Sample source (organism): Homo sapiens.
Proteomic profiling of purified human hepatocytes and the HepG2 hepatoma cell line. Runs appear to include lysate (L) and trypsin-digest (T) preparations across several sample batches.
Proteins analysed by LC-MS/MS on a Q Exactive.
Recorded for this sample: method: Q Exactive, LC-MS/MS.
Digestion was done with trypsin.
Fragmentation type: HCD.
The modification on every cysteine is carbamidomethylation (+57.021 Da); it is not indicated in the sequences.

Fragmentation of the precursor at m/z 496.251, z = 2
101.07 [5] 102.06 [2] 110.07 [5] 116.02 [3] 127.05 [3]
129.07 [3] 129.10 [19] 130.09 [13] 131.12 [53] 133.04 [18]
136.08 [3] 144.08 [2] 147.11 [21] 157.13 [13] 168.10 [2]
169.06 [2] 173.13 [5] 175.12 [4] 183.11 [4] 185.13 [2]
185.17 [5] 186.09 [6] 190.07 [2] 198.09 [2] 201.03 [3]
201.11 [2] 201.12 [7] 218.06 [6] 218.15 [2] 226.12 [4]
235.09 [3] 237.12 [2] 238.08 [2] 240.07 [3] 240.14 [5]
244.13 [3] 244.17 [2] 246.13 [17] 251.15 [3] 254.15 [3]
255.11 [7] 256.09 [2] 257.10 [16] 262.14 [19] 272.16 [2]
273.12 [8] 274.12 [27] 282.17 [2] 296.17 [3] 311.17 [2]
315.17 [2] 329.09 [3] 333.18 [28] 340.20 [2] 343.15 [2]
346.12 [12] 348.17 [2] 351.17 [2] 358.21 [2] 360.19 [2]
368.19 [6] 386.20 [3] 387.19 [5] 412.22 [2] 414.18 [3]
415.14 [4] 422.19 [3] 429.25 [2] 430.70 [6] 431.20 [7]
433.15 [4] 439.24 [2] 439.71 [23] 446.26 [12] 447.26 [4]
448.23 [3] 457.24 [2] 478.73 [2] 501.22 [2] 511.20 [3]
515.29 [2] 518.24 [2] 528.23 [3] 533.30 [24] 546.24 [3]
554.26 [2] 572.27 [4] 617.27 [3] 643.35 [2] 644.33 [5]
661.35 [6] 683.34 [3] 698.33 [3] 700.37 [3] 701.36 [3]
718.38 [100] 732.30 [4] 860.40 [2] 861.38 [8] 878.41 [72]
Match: ICGQSLAN[Deamidated]K
Estimated probability: 99%
Could also be: none close
Calculated monoisotopic mass: 990.4804 Da | Explained intensity: 71% | Source protein: Flavin-containing monooxygenase 5 (FMO5, P49326) | Species: Homo sapiens | Neutral mass: 990.487 Da | Stretches of unproven order: none
Ions assigned: 101.07 (imm. Q), 129.10 (y1-H2O), 130.09 (y1-NH3), 133.04 (imm. C(cam)), 147.11 (y1), 157.13 (internal LA-CO), 173.13 (internal SL-CO), 183.11 (internal SL-H2O), 185.13 (internal LA), 186.09 (internal GQ), 190.07 (internal CG-CO), 201.12 (internal SL), 218.06 (internal CG), 244.13 (y2-H2O), 246.13 (a2), 254.15 (internal SLA-H2O), 255.11 (internal GQS-H2O), 262.14 (y2), 272.16 (internal SLA), 273.12 (internal GQS), 274.12 (b2), 315.17 (y3-H2O), 333.18 (y3), 346.12 (internal CGQ), 386.20 (internal GQSL), 387.19 (internal SLAN[Deamidated]), 430.70 (y8-H2O^2+), 431.20 (y8-NH3^2+), 433.15 (internal CGQS), 439.71 (y8^2+), 446.26 (y4), 518.24 (a5), 528.23 (b5-H2O), 533.30 (y5), 546.24 (b5), 643.35 (y6-H2O), 644.33 (y6-NH3), 661.35 (y6), 700.37 (y7-H2O), 718.38 (y7), 860.40 (y8-H2O), 861.38 (y8-NH3), 878.41 (y8)